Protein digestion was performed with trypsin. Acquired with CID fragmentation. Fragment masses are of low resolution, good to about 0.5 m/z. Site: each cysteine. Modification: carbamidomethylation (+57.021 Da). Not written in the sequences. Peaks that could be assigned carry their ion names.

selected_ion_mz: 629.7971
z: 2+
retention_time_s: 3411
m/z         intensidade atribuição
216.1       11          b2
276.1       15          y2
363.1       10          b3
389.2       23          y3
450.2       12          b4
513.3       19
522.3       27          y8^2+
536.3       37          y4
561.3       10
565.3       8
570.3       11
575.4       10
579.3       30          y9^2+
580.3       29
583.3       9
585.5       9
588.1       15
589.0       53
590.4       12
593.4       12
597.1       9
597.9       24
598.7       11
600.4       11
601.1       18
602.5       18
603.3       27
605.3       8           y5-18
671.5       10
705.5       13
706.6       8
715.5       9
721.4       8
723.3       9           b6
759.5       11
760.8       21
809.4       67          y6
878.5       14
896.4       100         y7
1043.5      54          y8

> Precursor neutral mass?
The calculation (m/z − 1.00728) × 2 returns 1257.580 Da.

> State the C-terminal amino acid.
The residue is arginine (R).

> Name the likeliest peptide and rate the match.
#1 TNM[+15.9949]SWSFLTR (prob. 99%)

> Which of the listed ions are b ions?
b2, b3, b4 and b6.

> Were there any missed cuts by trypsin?
None.

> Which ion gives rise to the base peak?
It is y7 at m/z 896.4: the last 7 residues (SWSFLTR), charge 1+.

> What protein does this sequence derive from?
Gap junction gamma-2 protein (Gjc2, Q8BQU6, Mus musculus), residues 2 to 11; it is shared, with other genes numbering 3.